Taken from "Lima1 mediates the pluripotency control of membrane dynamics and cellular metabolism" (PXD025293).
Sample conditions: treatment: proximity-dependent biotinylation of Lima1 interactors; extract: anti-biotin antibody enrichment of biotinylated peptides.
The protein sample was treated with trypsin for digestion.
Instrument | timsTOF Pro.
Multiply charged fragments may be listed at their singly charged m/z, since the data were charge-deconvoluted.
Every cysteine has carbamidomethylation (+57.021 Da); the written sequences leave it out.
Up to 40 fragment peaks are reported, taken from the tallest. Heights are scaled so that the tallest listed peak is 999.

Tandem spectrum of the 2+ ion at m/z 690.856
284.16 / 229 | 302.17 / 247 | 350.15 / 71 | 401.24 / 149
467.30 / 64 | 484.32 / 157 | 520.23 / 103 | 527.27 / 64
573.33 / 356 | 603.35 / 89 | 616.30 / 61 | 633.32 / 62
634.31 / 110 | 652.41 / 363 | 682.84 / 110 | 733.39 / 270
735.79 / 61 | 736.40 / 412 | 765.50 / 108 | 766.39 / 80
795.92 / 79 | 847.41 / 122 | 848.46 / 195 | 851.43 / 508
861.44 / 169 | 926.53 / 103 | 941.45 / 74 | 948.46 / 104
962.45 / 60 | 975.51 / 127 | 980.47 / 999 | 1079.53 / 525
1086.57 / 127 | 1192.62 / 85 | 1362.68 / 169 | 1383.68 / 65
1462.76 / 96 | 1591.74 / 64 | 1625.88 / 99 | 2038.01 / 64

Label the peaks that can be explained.
573.33 -> y5 | 736.40 -> y6 +Y | 851.43 -> y7 +D | 980.47 -> y8 +E | 1079.53 -> y9 +V | 1192.62 -> y10 +L | 302.17 -> b3 +STL | 401.24 -> b4 +V | 962.45 -> y8-H2O | 284.16 -> b3-H2O

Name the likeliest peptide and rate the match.
1. STLVEDYGVELR, probability 0.99

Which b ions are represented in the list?
b3 and b4.

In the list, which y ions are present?
y5, y6, y7, y8, y9 and y10.